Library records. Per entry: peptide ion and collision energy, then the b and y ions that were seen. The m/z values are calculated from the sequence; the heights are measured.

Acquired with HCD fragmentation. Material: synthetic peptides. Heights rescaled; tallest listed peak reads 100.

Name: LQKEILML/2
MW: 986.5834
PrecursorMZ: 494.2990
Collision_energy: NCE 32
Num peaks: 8
132.102 100 y1+
242.150 33 b2+
263.142 64 y2+
499.287 36 b4+
612.372 56 b5+
725.456 73 b6+
746.448 37 y6+
856.496 23 b7+

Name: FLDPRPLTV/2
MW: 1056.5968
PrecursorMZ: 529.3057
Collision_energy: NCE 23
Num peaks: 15
118.086 5 y1+
219.134 6 y2+
261.160 35 b2+
341.716 2 y6++
376.187 26 b3+
399.229 2 y7++
429.271 2 y4+
455.771 2 y8++
470.766 6 b8++
629.341 3 b5+
682.425 100 y6+
797.452 61 y7+
839.477 8 b7+
910.536 7 y8+
940.525 7 b8+

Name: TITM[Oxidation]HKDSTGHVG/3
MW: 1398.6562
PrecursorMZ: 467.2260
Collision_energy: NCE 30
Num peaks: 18
175.108 11 y2+
215.139 20 b2+
312.167 5 y3+
316.187 2 b3+
369.188 2 y4+
400.698 4 y8++
469.228 24 y9++
470.236 5 y5+
542.746 12 y10++
544.756 2 b10++
557.268 8 y6+
593.269 100 y11++
600.281 2 b5+
613.285 13 b11++
649.812 10 y12++
672.295 11 y7+
800.390 10 y8+
937.449 10 y9+

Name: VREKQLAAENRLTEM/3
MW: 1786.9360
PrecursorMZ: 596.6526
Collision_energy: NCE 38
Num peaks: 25
150.058 37 y1+
256.177 13 b2+
257.161 5 b4++
279.101 7 y2+
321.190 36 b5++
377.732 27 b6++
385.219 19 b3+
413.251 8 b7++
448.769 3 b8++
513.314 58 b4+
570.312 6 b10++
641.373 46 b5+
648.363 25 b11++
649.334 8 y5+
704.905 6 b12++
754.457 7 b6+
763.377 47 y6+
819.950 24 b14++
825.494 7 b7+
892.419 45 y7+
896.531 2 b8+
963.456 100 y8+
1025.574 4 b9+
1034.494 68 y9+
1147.578 16 y10+

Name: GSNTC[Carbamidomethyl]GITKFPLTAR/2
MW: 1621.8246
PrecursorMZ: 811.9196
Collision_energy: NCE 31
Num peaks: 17
175.119 19 y1+
347.204 11 y3+
360.151 21 b4+
552.332 7 y10++
557.341 90 y5+
632.348 16 y11++
682.871 13 y12++
690.288 8 b7+
704.409 61 y6+
739.893 20 y13++
832.504 46 y7+
933.552 100 y8+
1046.636 10 y9+
1066.499 23 b10+
1103.657 70 y10+
1263.688 38 y11+
1364.735 10 y12+

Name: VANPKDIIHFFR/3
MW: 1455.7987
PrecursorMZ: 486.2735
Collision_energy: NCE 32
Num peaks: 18
171.113 18 b2+
175.119 7 y1+
303.661 14 y4++
322.187 7 y2+
360.203 1 y5++
416.745 3 y6++
469.256 27 y3+
474.259 3 y7++
538.306 2 y8++
568.317 14 b10++
586.832 5 y9++
606.315 33 y4+
643.854 100 y10++
679.372 9 y11++
719.399 12 y5+
738.414 1 b7+
832.483 8 y6+
947.510 24 y7+

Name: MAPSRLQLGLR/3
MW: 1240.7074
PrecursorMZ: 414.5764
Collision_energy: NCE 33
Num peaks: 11
175.119 18 y1+
203.085 8 b2+
288.203 2 y2+
345.224 7 y3+
428.280 3 y7++
458.309 5 y4+
471.796 35 y8++
520.322 100 y9++
555.841 28 y10++
586.367 3 y5+
699.451 6 y6+

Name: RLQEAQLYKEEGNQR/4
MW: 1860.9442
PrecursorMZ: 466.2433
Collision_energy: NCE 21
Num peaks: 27
199.629 3 b3++
264.150 15 b4++
270.192 10 b2+
299.669 20 b5++
303.178 2 y2+
363.698 9 b6++
379.528 6 y9+++
398.251 18 b3+
417.220 2 y3+
420.240 3 b7++
422.214 6 y10+++
430.715 11 y7++
445.893 3 y11+++
474.242 5 y4+
512.246 58 y8++
527.294 65 b4+
563.285 1 b14+++
568.788 100 y9++
569.288 56 y14+++
598.331 27 b5+
603.284 3 y5+
632.818 77 y10++
668.336 9 y11++
726.389 17 b6+
732.327 6 y6+
732.857 4 y12++
860.422 2 y7+